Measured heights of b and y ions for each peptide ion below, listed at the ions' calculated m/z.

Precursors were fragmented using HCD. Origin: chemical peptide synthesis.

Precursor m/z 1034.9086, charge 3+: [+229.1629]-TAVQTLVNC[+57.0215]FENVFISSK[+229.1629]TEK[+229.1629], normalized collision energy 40
331.2179 = 34 b1
376.2757 = 37 y1
402.2550 = 76 b2
482.3156 = 2 y4^2+
501.3234 = 75 b3
505.3183 = 16 y2
525.8316 = 8 y5^2+
569.3476 = 20 y6^2+
606.3660 = 26 y3
625.8896 = 7 y7^2+
629.3820 = 75 b4
699.4238 = 21 y8^2+
730.4297 = 100 b5
748.9581 = 5 y9^2+
805.9796 = 8 y10^2+
843.5137 = 98 b6
870.5009 = 3 y11^2+
942.5822 = 68 b7
944.0350 = 4 y12^2+
963.6239 = 13 y4
1024.0504 = 3 y13^2+
1050.6559 = 25 y5
1056.6251 = 34 b8
1137.6880 = 63 y6
1216.6558 = 11 b9
1250.7720 = 29 y7
1363.7241 = 3 b10
1397.8405 = 38 y8
1492.7667 = 5 b11
1496.9088 = 6 y9
1606.8097 = 4 b12
1610.9518 = 6 y10
1739.9944 = 4 y11

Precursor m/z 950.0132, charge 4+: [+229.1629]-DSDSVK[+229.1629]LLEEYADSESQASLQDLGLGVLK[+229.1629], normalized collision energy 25
376.2757 = 47 y1
489.3598 = 79 y2
545.8109 = 11 b6^2+
588.4282 = 26 y3
602.3529 = 5 b7^2+
645.4497 = 100 y4
658.8950 = 11 b8^2+
723.4162 = 11 b9^2+
758.5338 = 16 y5
787.9375 = 16 b10^2+
815.5552 = 47 y6
869.4692 = 21 b11^2+
904.9877 = 26 b12^2+
962.5012 = 21 b13^2+
1006.0172 = 11 b14^2+
1043.6663 = 16 y8
1070.5386 = 53 b15^2+
1114.0546 = 16 b16^2+
1171.7247 = 11 y9
1178.0839 = 32 b17^2+
1213.6024 = 53 b18^2+
1257.1184 = 21 b19^2+
1313.6604 = 21 b20^2+
1377.6897 = 5 b21^2+
1435.2032 = 11 b22^2+

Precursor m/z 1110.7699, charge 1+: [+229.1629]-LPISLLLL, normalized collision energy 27
343.2543 = 100 b1
440.3070 = 5 b2
553.3911 = 28 b3
640.4232 = 23 b4
753.5072 = 34 b5
768.5229 = 15 y7
866.5912 = 35 b6
979.6753 = 14 b7

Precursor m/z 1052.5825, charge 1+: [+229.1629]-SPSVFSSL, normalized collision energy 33
219.1339 = 4 y2
306.1660 = 3 y3
317.2022 = 100 b1
414.2550 = 2 b2
453.2344 = 4 y4
501.2870 = 55 b3
552.3028 = 2 y5
600.3555 = 86 b4
736.3876 = 24 y7
747.4238 = 53 b5
834.4559 = 30 b6
921.4879 = 16 b7

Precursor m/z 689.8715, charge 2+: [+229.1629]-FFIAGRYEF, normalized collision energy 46
166.0863 = 14 y1
377.2386 = 71 b1
458.1922 = 1 y3
461.2790 = 3 b6^2+
524.3070 = 100 b2
614.2933 = 3 y4
637.3911 = 49 b3
671.3148 = 5 y5
708.4282 = 17 b4
742.3519 = 7 y6
765.4497 = 13 b5
855.4359 = 11 y7
1002.5043 = 9 y8

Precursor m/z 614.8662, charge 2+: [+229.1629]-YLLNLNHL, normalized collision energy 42
269.1608 = 63 y2
383.2037 = 7 y3
393.2336 = 81 b1
496.2878 = 1 y4
506.3176 = 91 b2
549.3189 = 2 b7^2+
610.3307 = 1 y5
619.4017 = 65 b3
733.4446 = 100 b4
846.5287 = 22 b5
960.5716 = 14 b6

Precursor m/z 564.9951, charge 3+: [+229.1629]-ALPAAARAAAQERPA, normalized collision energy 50
187.1077 = 63 y2
301.2073 = 83 b1
343.2088 = 12 y3
414.2914 = 100 b2
440.7820 = 8 b7^2+
472.2514 = 4 y4
476.3005 = 3 b8^2+
511.3441 = 7 b3
511.8191 = 7 b9^2+
520.7834 = 2 y10^2+
547.3376 = 5 b10^2+
582.3813 = 41 b4
600.3100 = 6 y5
611.3669 = 3 b11^2+
640.3469 = 3 y13^2+
653.4184 = 22 b5
671.3471 = 11 y6
675.8882 = 2 b12^2+
696.8890 = 1 y14^2+
742.3842 = 12 y7
813.4213 = 13 y8

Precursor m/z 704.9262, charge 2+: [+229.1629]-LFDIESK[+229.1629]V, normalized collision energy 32
343.2543 = 74 b1
475.3441 = 5 y2
490.3227 = 19 b2
562.3762 = 32 y3
605.3496 = 100 b3
646.3867 = 32 b7^2+
691.4188 = 26 y4
718.4337 = 16 b4
804.5028 = 71 y5
847.4763 = 22 b5
919.5298 = 24 y6
934.5083 = 5 b6
1066.5981 = 42 y7